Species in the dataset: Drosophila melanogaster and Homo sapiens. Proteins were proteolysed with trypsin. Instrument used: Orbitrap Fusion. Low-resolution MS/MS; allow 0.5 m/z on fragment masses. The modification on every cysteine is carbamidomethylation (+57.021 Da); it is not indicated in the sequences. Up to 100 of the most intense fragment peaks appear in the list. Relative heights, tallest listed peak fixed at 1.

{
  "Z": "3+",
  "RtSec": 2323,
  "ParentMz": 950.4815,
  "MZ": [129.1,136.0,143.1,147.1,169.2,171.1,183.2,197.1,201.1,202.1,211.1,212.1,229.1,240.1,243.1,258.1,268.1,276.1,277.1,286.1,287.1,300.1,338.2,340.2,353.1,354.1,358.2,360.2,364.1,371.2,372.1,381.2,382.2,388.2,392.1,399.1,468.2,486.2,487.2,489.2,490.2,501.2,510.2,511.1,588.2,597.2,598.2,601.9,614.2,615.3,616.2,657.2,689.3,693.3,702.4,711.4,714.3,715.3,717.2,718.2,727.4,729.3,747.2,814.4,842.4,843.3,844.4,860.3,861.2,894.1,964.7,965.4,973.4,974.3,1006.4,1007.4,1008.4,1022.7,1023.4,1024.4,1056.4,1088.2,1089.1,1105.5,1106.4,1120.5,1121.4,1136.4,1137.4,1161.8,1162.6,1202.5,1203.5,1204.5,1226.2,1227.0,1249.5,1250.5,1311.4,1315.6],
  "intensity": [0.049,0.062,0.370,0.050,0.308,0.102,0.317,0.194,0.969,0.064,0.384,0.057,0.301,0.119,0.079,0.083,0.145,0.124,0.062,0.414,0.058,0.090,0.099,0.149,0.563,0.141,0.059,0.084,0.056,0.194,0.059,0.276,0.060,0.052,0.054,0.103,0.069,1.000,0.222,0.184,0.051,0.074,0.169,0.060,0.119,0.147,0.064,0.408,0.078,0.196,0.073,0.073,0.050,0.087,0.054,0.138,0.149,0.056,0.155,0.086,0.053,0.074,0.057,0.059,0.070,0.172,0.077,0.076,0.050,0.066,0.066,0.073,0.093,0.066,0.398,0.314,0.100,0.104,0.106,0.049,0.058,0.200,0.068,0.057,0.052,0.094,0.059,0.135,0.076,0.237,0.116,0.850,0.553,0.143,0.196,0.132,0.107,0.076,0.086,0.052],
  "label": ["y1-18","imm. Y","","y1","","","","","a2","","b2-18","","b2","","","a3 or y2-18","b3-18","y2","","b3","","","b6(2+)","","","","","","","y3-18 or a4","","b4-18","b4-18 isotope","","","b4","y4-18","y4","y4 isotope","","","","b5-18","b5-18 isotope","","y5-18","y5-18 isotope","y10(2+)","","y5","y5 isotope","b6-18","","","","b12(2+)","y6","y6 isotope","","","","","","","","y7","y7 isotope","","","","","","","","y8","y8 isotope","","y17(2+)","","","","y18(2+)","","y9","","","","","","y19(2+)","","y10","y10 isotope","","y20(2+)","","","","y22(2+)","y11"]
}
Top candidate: EVGIEFMDLYSHLIPVYEVEPLEK (prob. 99%)
Elemental formula: C133H201N27O40S
Mass error: -0.6 ppm
Matched intensity: 61%
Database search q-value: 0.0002
Protein's organism: Drosophila melanogaster
Measured neutral mass: 2848.423 Da